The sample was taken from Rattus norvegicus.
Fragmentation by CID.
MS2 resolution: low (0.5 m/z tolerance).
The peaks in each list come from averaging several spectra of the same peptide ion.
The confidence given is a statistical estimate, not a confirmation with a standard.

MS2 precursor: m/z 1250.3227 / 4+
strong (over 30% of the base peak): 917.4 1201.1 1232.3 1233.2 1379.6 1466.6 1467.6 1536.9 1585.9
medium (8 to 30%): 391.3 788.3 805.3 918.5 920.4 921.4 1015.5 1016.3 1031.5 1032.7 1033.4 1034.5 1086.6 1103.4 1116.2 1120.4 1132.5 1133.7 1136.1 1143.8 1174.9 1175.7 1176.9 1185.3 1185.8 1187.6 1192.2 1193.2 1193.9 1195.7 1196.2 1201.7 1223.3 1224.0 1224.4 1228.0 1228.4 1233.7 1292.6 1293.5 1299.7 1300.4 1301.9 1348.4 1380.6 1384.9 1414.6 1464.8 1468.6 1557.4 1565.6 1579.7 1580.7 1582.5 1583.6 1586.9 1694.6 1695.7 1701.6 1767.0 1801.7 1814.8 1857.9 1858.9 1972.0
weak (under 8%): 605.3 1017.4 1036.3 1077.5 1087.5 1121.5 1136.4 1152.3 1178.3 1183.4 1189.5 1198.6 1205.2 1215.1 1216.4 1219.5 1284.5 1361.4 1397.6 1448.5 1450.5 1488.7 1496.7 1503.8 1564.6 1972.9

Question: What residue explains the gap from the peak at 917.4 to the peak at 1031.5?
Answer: The spacing comes out at 114.1. That corresponds to asparagine (N), residue mass 114.0.

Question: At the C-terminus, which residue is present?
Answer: K (lysine).

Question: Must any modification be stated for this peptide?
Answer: Yes. What should be reported: carbamidomethylation on C22 and carbamidomethylation on C37.

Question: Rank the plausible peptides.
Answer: IVNGEADAMSLDGGHAYIAGQC[Carbamidomethyl]GLVPVMAENYDISSC[Carbamidomethyl]TNPQSDVFPK (confidence 98%)

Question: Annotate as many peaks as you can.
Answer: 391.3 y3, 605.3 y5, 917.4 y8, 918.5 y8 isotope, 1031.5 y9, 1032.7 y9 isotope, 1086.6 y19++, 1116.2 b22++, 1132.5 y10, 1133.7 y10 isotope, 1192.2 b24-H2O++, 1198.6 b12-H2O, 1201.1 b24++, 1216.4 b12, 1292.6 y11, 1293.5 y11 isotope, 1299.7 y23++, 1379.6 y12, 1380.6 y12 isotope, 1384.9 y25++, 1414.6 b28++, 1448.5 y13-H2O, 1450.5 b15-NH3, 1464.8 y26++, 1466.6 y13, 1557.4 y28++, 1579.7 y14, 1580.7 y14 isotope, 1694.6 y15, 1695.7 y15 isotope, 1767.0 b34++, 1814.8 b18, 1857.9 y16 or a19

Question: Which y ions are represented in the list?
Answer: y3, y5, y8, y9, y10, y11, y12, y13, y14, y15, y19, y23, y25, y26 and y28.

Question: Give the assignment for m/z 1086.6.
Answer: That peak, m/z 1086.6, is y19++: the last 19 residues (AENYDISSCTNPQSDVFPK), charge 2+.

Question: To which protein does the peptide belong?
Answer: Serotransferrin (Tf, P12346), residues 399 to 445.